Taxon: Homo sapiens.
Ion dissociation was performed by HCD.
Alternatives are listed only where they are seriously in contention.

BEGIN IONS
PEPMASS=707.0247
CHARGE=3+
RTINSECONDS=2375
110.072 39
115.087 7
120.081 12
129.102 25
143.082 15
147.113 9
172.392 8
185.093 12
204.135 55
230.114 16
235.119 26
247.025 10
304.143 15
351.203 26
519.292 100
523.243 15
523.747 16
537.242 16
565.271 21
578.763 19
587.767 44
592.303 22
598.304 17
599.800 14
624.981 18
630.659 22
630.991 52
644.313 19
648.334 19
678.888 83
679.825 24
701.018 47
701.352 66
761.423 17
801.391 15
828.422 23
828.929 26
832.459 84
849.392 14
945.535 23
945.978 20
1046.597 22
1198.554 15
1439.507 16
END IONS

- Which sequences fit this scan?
  AASPHAGQESHTLALEPAFGK
How sure: very strong, 99%

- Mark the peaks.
  imm(H) (110.072) | a2 (115.087) | imm(F) (120.081) | y1-H2O (129.102) | b2 (143.082) | y1 (147.113) | int(SP) (185.093) | y2 (204.135) | b3 (230.114) | int(PH) (235.119) | y3 (351.203) | y5 (519.292) | b11++ (537.242) | b12-H2O++ (578.763) | b12++ (587.767) | y18+++ (630.659) | b13++ (644.313) | y6 (648.334) | b14++ (679.825) | precursor-H2O+++ (701.018) | precursor-NH3+++ (701.352) | y7 (761.423) | y16++ (828.422) | y16++ isotope (828.929) | y8 (832.459) | b9 (849.392) | y9 (945.535) | y10 (1046.597)